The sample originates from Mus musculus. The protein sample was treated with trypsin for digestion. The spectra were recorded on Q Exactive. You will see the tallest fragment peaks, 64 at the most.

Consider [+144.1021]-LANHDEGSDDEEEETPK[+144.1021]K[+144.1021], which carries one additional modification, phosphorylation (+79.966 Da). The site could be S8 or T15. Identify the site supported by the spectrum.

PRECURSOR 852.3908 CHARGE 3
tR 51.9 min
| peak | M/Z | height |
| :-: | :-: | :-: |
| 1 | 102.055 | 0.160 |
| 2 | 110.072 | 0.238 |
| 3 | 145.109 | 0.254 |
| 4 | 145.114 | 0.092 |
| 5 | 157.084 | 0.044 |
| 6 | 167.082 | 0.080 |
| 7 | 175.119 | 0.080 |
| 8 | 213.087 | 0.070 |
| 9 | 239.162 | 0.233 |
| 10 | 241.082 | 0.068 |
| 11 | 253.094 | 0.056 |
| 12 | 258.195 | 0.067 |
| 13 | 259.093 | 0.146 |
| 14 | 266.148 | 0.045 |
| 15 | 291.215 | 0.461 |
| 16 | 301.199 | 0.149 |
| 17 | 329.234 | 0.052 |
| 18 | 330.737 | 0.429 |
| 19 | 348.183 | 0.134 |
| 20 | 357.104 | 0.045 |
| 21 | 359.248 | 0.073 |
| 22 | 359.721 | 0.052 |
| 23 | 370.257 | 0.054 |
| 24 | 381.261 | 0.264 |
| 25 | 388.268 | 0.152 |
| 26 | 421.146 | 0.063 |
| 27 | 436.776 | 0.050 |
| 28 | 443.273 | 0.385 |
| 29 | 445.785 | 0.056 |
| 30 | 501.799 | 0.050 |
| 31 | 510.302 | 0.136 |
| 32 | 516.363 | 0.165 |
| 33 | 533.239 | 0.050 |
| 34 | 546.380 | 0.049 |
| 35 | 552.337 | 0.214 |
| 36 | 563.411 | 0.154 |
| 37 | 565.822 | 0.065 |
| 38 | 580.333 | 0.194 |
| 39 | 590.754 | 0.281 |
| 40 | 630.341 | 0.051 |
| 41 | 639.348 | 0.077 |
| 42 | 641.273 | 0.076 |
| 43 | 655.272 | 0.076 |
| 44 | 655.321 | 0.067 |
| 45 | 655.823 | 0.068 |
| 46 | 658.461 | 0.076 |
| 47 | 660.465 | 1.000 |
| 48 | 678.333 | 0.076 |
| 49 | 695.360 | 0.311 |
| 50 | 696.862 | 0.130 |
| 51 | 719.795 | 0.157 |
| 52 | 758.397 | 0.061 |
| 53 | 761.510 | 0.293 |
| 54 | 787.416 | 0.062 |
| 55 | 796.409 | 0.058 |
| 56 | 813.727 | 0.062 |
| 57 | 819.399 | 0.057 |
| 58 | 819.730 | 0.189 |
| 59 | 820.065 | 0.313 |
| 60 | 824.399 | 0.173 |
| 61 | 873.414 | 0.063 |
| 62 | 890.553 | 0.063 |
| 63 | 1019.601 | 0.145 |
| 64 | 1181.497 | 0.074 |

The modified residue is S8: [+144.1021]-LANHDEGS[+79.9663]DDEEEETPK[+144.1021]K[+144.1021]. ion(s): y4^2 at 381.261, y4 at 761.510 and y6 at 1019.601 | fits: S8 | does not fit: T15.

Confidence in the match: almost certain, 99%
Labelled peaks: y1 (291.215), y2 (563.411), y3 (660.465), y3^2 (330.737), y4 (761.510), y4^2 (381.261), y5 (890.553), y5^2 (445.785), y6 (1019.601), y6^2 (510.302), y8^2 (639.348), y9^2 (696.862), b1 (258.195), b2 (329.234), b3 (443.273), b4 (580.333), b5 (695.360), b5^2 (348.183), b6 (824.399), y2-17 (546.380), y5-18^2 (436.776), y7-18^2 (565.822), y8-18^2 (630.341), b5-17 (678.333), b9-98^2 (533.239), b10-98^2 (590.754), b11-98^2 (655.272), b12-98^2 (719.795), a4 (552.337), a6 (796.409), precursor-98^3 (819.730), internal-EE-18 (241.082), internal-HD (253.094), internal-EE (259.093), internal-PK[+144.1021] (370.257), Imm-E (102.055), Imm-H (110.072), tag ion (145.109), precursor-98^3+i (820.065)